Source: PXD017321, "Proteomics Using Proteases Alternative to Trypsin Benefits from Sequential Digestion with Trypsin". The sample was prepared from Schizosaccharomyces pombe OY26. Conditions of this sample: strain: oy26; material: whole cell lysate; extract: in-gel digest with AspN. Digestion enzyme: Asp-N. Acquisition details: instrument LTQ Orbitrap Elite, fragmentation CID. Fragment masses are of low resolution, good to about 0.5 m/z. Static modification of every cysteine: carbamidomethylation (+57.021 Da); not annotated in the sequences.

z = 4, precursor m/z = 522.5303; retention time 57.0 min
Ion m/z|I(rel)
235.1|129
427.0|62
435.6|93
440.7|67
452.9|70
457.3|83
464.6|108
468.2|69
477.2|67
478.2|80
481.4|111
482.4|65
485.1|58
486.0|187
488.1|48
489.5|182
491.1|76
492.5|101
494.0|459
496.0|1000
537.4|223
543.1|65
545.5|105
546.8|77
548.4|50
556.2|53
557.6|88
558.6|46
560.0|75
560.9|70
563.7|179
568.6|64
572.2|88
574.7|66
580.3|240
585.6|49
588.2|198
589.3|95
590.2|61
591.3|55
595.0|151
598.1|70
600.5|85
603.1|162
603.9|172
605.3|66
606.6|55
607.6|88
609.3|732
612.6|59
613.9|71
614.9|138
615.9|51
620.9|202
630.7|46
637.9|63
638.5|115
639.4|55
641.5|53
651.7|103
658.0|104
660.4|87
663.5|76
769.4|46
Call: DFSKLRINDKTMTSKRF [secure, 99%]
Elemental formula: C91H151N27O27S; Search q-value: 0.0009; Organism: Schizosaccharomyces pombe; Measured neutral mass: 2086.092 Da
Fragment assignments: [(537.4, "y4"), (638.5, "y5"), (769.4, "y6"), (557.6, "y9^2"), (580.3, "y14^3"), (478.2, "b4"), (545.5, "b9^2"), (600.5, "b10-H2O^2"), (235.1, "a2"), (609.3, "b10^2 or y15^3"), (639.4, "y5 13C")]